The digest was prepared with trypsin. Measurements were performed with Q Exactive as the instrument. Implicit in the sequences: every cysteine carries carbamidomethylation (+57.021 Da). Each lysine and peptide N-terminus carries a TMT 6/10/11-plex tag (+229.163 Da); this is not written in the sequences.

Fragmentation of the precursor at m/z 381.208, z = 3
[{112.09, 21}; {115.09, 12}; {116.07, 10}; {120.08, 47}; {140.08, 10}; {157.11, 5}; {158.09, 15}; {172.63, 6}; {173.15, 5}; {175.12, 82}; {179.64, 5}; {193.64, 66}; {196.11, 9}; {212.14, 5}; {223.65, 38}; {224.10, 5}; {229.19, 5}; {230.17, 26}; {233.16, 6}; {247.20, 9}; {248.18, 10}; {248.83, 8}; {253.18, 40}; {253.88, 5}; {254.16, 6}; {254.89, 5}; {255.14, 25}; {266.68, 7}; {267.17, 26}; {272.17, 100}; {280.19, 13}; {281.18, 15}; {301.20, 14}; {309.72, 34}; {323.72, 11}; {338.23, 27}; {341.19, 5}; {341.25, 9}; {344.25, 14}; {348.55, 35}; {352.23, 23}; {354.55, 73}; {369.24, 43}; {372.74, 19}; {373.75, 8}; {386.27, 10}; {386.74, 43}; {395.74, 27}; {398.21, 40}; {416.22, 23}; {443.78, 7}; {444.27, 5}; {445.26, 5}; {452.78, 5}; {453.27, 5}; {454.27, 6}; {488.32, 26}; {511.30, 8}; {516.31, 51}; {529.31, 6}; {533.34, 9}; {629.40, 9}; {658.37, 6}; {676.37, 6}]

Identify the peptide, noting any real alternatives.
RFIGS(ph)PR
Certainty: very strong

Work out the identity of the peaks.
112.09: imm R-NH3 | 120.08: imm F | 157.11: y1-H2O+ | 158.09: y1-NH3+ | 175.12: y1+ | 193.64: b1++ | 230.17: tag ion | 254.16: y2-H2O+ | 255.14: y2-NH3+ | 267.17: b2++ | 272.17: y2+ | 323.72: b3++ | 341.19: y3-H3PO4+ | 348.55: parent-H3PO4+++ | 352.23: b4++ | 386.27: b1+ | 386.74: b5-H3PO4++ | 398.21: y4-H3PO4+ | 511.30: y5-H3PO4+ | 516.31: b2-NH3+ | 533.34: b2+ | 629.40: b3-NH3+ | 658.37: y6-H3PO4+